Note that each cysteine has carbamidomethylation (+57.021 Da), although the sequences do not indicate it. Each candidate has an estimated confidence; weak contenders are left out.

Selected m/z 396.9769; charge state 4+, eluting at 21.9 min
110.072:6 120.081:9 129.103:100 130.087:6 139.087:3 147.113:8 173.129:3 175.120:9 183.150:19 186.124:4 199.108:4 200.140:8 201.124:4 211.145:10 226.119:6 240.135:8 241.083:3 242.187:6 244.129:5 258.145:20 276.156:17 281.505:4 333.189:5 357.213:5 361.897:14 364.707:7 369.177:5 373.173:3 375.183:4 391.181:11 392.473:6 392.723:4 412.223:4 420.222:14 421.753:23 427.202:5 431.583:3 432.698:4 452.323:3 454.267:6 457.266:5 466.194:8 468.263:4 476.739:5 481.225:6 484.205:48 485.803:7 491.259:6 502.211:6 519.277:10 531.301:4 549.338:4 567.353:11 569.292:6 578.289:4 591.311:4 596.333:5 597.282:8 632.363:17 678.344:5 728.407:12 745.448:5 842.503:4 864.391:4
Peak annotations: y1 +K 147.11 | y2 +E 276.16 | y3 +D 391.18 | y4 +K 519.28 | y5 +I 632.36 | y6 +I 745.45 | y7 +P 842.50 | y7++ 421.75 | y7+++ 281.51 | y8++ +K 485.80 | y9+++ +I 361.90 | b4 502.21 | y1-H2O 129.10 | y1-NH3 130.09 | y2-H2O 258.15 | y3-H2O 373.17 | b2-H2O 241.08 | b3-H2O 369.18 | b4-H2O 484.21 | b8-H2O++ 468.26 | precursor-H2O++++ 392.47 | precursor-NH3++++ 392.72 | int PI-CO 183.15 | int PI 211.15 | int IK 242.19 | int KD 244.13 | int KDI 357.21 | int IKPI 452.32 | int DIKP 454.27 | int PIIKD 567.35
What it could be:
1. EEKDIKPIIKDEK | high
Calculated monoisotopic mass: 1583.8770 Da; Cleavages seen: 9 of 12; From protein: Scaffold attachment factor B2 (SAFB2, Q14151); Organism: Homo sapiens

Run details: The sample under study is from Homo sapiens. Sample conditions: treatment: SP1 motif DNA; method: label-free; digestion: trypsin and LysC. Enzyme: trypsin. Method used for fragmentation: HCD.